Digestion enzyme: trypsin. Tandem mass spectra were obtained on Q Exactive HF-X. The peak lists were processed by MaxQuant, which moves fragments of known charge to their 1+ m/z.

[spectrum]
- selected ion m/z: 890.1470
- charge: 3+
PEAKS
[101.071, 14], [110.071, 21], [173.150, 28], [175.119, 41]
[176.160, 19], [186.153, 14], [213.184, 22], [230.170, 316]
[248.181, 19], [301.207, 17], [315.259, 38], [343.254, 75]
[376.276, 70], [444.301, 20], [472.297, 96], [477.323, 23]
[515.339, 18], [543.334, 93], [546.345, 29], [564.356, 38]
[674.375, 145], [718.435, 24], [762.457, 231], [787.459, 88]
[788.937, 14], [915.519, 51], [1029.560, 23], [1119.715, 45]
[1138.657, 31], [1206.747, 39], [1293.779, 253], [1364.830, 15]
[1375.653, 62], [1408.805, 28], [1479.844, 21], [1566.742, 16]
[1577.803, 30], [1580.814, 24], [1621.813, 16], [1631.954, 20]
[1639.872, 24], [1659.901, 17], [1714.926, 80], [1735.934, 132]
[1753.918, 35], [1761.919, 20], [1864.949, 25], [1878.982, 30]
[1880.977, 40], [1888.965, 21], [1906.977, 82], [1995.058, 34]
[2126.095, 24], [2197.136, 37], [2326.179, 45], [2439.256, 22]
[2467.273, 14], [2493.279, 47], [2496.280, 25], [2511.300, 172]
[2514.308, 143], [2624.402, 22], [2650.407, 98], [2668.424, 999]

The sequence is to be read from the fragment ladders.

The precursor's neutral mass is 2667.419 Da, given m/z 890.1470 and charge 3+.

Beginning at water plus a proton (19.018), read the y ions from the C-terminus:
y1 376.276: +357.258 = K(+229.16)
y2 477.323: +101.047 = T
y3 564.356: +87.033 = S
y5 762.457: +198.101 = a gap that fits P + T (order open)
y6 1119.715: +357.258 = K(+229.16)
y7 1206.747: +87.032 = S
y8 1293.779: +87.032 = S
y9 1408.805: +115.026 = D
y10 1479.844: +71.039 = A
y11 1639.872: +160.028 = C(+57.02)
y12 1753.918: +114.046 = N
y14 1995.058: +241.140 = a gap that fits L/I + Q (order open)
y15 2126.095: +131.037 = M
y16 2197.136: +71.041 = A
y17 2326.179: +129.043 = E
MH+ minus the last y ion: 342.25 = L/I with the terminal +229.16

We read the b series from the N-terminus, starting from a proton (1.007):
b1 343.254: +342.247 = L/I with the terminal +229.16
b2 472.297: +129.043 = E
b3 543.334: +71.037 = A
b4 674.375: +131.041 = M
b5 787.459: +113.084 = L/I
b6 915.519: +128.060 = Q
b7 1029.560: +114.041 = N
b 1375.653: +346.093 = a gap that fits C(+57.02) + W (order open)
b 1906.977: +531.324 = unidentified residues

Result: [+229.1629]-LEAMLQNC[+57.0215]ADSSK[+229.1629]{198.101}STK[+229.1629], incomplete where a mass is shown. Read L as L or I.

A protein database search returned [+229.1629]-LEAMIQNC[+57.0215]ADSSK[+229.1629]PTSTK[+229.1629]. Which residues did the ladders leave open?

The gap of 198.101 is PT, calculated 198.100.
Peptide mass: 2667.418 Da (calculated).

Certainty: 99%
Assignments:
y1	376.276
y2	477.323
y3	564.356
y5	762.457
y6	1119.715
y7	1206.747
y8	1293.779
y9	1408.805
y10	1479.844
y11	1639.872
y12	1753.918
y14	1995.058
y15	2126.095
y16	2197.136
y17	2326.179
b1	343.254
b2	472.297
b3	543.334
b4	674.375
b5	787.459
b6	915.519
b7	1029.560
b10	1375.653
b13	1906.977
y3-H2O	546.345
y13-NH3	1864.949
b13-H2O	1888.965
a1	315.259
a2	444.301
a3	515.339
a13	1878.982
precursor	2668.424
imm. Q	101.071
whole tag	230.170